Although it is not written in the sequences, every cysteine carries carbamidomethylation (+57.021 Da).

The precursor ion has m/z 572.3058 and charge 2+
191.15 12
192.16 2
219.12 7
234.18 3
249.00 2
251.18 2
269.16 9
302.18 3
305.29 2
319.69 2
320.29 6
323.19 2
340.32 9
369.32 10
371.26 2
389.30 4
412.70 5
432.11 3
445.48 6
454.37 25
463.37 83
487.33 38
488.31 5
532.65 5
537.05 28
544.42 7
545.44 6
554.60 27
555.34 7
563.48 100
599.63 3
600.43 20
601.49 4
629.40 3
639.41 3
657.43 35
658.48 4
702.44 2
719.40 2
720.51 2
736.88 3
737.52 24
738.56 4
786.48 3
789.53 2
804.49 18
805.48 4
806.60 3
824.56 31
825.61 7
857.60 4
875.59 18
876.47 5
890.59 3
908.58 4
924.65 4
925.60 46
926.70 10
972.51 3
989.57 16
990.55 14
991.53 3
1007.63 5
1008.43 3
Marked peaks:
269.16: y2
340.32: y3
487.33: y4
600.43: y5
737.52: y6
369.32: y6^2
824.56: y7
925.60: y8
463.37: y8^2
537.05: y9^2
219.12: b2
320.29: b3
544.42: b5
657.43: b6
804.49: b7
875.59: b8
989.57: b9
720.51: y6-NH3
908.58: y8-NH3
454.37: y8-H2O^2
302.18: b3-H2O
389.30: b4-H2O
639.41: b6-H2O
786.48: b7-H2O
857.60: b8-H2O
972.51: b9-NH3
191.15: a2
629.40: a6
563.48: precursor-H2O^2
488.31: y4+i
601.49: y5+i
658.48: b6+i
738.56: y6+i
805.48: b7+i
825.61: y7+i
876.47: b8+i
926.70: y8+i
Putative IDs:
1) AFTSHLFANK(+8.01) (secure, 99%)
Modifications: a heavy SILAC label on K10
Mass error: +0.6 ppm
Intensity explained: 83%
Protein: Large ribosomal subunit protein bL35 (rpmI, A6QHL3)
Position in protein: 27-36
Organism: Staphylococcus aureus
Residues whose order the peaks leave open: none

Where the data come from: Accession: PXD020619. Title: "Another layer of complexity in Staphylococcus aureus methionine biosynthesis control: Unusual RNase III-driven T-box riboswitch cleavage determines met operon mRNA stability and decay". The sample is from Staphylococcus aureus subsp. aureus str. Newman. Sample details: strain: Newman; material: cells; medium: chemically defined medium without methionine; treatment: methionine addition after methionine deprivation; dose: 10 mM methionine. Proteolysis was carried out with trypsin. MS2 resolution: low (0.5 m/z tolerance).